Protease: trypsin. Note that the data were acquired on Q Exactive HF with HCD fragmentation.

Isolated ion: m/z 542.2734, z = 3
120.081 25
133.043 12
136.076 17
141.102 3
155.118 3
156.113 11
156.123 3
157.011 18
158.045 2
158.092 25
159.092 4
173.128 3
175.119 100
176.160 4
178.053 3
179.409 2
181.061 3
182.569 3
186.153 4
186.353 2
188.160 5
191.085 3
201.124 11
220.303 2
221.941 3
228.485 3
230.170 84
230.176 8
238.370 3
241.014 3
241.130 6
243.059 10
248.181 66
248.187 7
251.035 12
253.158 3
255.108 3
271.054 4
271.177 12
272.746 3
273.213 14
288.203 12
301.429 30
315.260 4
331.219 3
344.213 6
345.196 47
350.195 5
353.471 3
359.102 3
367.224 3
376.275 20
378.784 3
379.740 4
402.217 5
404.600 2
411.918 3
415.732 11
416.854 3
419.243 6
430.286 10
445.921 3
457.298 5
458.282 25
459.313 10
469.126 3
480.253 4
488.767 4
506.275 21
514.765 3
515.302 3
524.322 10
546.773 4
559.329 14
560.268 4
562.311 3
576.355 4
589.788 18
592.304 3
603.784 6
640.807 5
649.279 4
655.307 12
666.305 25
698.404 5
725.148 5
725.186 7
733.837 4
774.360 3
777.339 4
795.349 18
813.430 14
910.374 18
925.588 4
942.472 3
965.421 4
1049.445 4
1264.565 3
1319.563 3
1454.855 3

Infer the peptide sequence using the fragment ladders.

The precursor appears at m/z 542.2734 with charge 3+; its neutral mass is 1623.798 Da.

The y-ion series, read from the C-terminus, with a start of 19.018 (water plus a proton):
y1 175.119: +156.101 = R
y2 288.203: +113.084 = L/I
y3 419.243: +131.040 = M
y4 506.275: +87.032 = S
y5 666.305: +160.030 = C(+57.02)
y6 795.349: +129.044 = E
y7 910.374: +115.025 = D
Intact peptide (MH+) less the final y ion: 714.43 = residues left unassigned

b series, N-terminal end first, starting from the mass of a proton (1.007):
b1 345.196: +344.189 = D with the terminal +229.16
b2 458.282: +113.086 = L/I
b3 559.329: +101.047 = T

Between the cleavages of b 559.329 and y 910.374, by the precursor mass: 156.11 = R

For the matched peptide, [+229.1629]-DITRDEC[+57.0215]SMLR, the calculated mass is 1623.791 Da. The steps do not tell L from I, so the letters chosen there are not shown by the ladders.

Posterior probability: 0.99
What each peak is: 175.119 y1, 230.170 intact tag, 345.196 b1, 458.282 b2, 666.305 y5, 158.092 y1-NH3, 506.275 y4, 795.349 y6, 910.374 y7, 559.329 b3, 813.430 b5-NH3, 133.043 imm. C(cam), 288.203 y2, 271.177 y2-NH3, 415.732 b5++, 430.286 a2, 603.784 b8++, 419.243 y3, 402.217 y3-NH3, 698.404 b4-NH3, 640.807 y10++, 1049.445 y8-NH3, 560.268 b7++, 649.279 y5-NH3, 777.339 y6-H2O, 480.253 b6++, 942.472 b6-NH3